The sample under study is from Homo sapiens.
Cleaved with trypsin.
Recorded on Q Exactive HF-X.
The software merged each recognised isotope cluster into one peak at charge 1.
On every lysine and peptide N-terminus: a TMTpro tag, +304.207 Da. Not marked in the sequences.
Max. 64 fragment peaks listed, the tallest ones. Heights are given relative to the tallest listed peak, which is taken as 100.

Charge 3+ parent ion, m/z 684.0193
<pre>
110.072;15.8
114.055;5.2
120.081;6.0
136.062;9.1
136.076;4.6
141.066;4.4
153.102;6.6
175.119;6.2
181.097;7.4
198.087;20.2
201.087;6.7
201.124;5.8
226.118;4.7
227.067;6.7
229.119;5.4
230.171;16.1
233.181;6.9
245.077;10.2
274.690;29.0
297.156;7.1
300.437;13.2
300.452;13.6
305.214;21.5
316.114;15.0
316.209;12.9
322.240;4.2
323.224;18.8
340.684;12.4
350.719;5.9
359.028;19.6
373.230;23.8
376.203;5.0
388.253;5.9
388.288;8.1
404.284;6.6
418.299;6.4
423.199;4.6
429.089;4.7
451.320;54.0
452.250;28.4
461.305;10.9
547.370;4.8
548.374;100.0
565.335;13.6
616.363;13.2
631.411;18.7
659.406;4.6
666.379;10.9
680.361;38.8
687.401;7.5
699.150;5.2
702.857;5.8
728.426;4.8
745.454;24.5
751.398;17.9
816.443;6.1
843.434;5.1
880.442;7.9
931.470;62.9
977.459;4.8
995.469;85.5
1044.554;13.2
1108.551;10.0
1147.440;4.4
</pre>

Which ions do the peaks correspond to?
y1 = 451.320; y2 = 548.374; y2(2+) = 274.690; y4 = 843.434; b1 = 452.250; b2 = 565.335; b3 = 680.361; b4 = 751.398; b5 = 880.442; b6 = 995.469; b7 = 1108.551; y3-H3PO4 = 631.411; y3-H3PO4(2+) = 316.209; y4-H3PO4 = 745.454; y4-H3PO4(2+) = 373.230; b3-CH4SO = 616.363; b4-CH4SO = 687.401; b5-CH4SO = 816.443; b6-CH4SO = 931.470; b6-H2O = 977.459; b7-CH4SO = 1044.554; int(AE) = 201.087; int(LD-CO) = 201.124; int(ED-H2O) = 227.067; int(LD) = 229.119; int(ED) = 245.077; int(DAE) = 316.114; tag ion = 305.214

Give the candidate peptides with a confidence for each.
M[+15.9949]LDAEDIVNT[+79.9663]PK (99%)

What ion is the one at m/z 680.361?
m/z 680.361: b3, the first 3 residues (MLD), charge 1+.

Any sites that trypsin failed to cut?
Missed cleavages: none.